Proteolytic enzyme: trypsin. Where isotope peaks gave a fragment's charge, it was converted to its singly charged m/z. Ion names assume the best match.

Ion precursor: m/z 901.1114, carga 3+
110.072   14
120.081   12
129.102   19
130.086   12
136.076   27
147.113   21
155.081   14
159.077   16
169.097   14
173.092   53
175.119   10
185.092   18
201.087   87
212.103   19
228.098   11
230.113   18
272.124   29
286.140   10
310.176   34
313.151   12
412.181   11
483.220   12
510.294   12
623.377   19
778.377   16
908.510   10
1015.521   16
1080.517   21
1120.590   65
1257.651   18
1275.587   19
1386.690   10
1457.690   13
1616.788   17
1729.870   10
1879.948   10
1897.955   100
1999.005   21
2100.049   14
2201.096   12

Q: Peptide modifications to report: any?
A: No.

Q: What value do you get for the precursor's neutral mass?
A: Subtract 1.00728 from the m/z and multiply the result by 3: 2700.312 Da.

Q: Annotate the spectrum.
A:
147.113 y1
310.176 y2
510.294 y4
623.377 y5
908.510 y8
1120.590 y10
1257.651 y11
1386.690 y12
1616.788 y14
1729.870 y15
1897.955 y17
1999.005 y18
2100.049 y19
2201.096 y20
201.087 b2
272.124 b3
129.102 y1-H2O
130.086 y1-NH3
1879.948 y17-H2O
412.181 b5-H2O
483.220 b6-H2O
173.092 a2
159.077 internal TG
169.097 internal PA
212.103 internal ATG-H2O
230.113 internal ATG
286.140 internal DGL
110.072 imm(H)
136.076 imm(Y)

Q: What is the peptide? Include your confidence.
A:
1. AEATGATTTPALTEEHPDGLDLSLYK	secure